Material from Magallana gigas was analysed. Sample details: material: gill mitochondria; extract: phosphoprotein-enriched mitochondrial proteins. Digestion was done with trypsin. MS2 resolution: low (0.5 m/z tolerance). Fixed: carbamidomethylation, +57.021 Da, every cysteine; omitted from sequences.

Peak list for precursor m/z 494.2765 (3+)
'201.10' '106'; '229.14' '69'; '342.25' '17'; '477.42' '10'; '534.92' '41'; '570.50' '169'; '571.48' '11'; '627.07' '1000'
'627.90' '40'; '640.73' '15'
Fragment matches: {"y9++": 534.92, "y10++ +A": 570.50, "y11++ +L": 627.07, "b2+ +DI": 229.14, "a2+": 201.10}
Ranking:
1. DILADVNHPFIVK: fairly high
Modifications: none
Formula: C69H109N17O19
Precursor error: -0.6 ppm
Share of listed intensity explained: 94%
Bond coverage: 3 of 12
Neutral mass: 1479.808 Da
Order taken from the database: D1-I2, D5-K13